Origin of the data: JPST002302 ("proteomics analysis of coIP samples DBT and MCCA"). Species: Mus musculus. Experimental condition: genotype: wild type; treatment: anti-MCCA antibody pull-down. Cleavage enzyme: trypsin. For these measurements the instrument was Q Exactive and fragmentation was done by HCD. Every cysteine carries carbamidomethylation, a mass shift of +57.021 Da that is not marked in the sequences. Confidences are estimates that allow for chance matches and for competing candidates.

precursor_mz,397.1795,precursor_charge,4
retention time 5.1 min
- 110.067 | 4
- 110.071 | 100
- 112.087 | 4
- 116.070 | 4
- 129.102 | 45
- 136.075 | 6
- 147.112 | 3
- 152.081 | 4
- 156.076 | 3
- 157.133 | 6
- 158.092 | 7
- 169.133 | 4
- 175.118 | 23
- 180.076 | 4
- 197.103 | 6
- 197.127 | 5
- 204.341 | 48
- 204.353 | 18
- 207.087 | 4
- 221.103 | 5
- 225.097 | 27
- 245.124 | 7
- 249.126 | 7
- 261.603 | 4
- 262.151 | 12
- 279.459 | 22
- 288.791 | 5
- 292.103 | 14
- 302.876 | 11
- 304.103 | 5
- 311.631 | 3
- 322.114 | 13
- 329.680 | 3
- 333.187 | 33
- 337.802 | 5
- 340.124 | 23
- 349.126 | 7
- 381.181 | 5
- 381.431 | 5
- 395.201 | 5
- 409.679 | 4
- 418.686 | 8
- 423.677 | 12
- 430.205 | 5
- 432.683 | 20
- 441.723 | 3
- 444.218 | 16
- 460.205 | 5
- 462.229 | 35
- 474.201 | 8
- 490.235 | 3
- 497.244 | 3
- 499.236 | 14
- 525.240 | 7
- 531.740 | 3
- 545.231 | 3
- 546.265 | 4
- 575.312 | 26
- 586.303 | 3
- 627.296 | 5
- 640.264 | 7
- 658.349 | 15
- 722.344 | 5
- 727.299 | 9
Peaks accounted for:
175.118	y1
262.151	y2
333.187	y3
462.229	y4
575.312	y5
722.344	y6
430.205	y7 2+
225.097	b2
340.124	b3
525.240	b5
640.264	b6
727.299	b7
432.683	b8 2+
288.791	b8 3+
337.802	b9 3+
158.092	y1-NH3
245.124	y2-NH3
444.218	y4-H2O
658.349	y6-CH4SO
207.087	b2-H2O
322.114	b3-H2O
311.631	b6-H2O 2+
423.677	b8-H2O 2+
197.103	a2
497.244	a5
381.181	precursor-CH4SO 4+
110.071	immonium H
112.087	immonium R-NH3
381.431	precursor-CH4SO 4+ M+1
Rank 1: HSN[Deamidated]GKDSHM[Oxidation]LEASR
Estimated confidence: very high
Other candidates: n/a
Chemical formula: C62H100N22O25S; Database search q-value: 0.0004; Observed mass: 1584.689 Da; Residues whose order the peaks leave open: H1-S2, G4-K5